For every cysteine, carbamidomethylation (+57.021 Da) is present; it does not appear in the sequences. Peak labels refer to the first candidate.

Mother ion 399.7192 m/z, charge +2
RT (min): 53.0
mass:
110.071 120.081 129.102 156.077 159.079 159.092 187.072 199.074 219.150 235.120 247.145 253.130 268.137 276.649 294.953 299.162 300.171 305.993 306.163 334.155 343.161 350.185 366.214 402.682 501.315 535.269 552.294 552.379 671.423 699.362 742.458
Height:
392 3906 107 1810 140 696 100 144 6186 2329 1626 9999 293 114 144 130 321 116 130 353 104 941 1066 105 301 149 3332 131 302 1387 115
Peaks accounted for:
y1: 156.077
y2: 253.130
y3: 366.214
y4: 552.294
y4^2: 276.649
y5: 699.362
y5^2: 350.185
b2: 247.145
y2-18: 235.120
a2: 219.150
WL internal: 300.171
FW-28 internal: 306.163
FW internal: 334.155
immonium H: 110.071
immonium F: 120.081
immonium W: 159.092
Peptide: VFWLPH 98%
PTMs: none
Monoisotopic mass: 797.4224 Da
Explained intensity: 94%
Backbone bonds with an ion: 5 of 5
Protein: DNA-directed RNA polymerase, mitochondrial (POLRMT, O00411)
Protein positions: 793-798
Organism: Homo sapiens

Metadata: This one is from Homo sapiens. For these spectra the fragmentation method was HCD.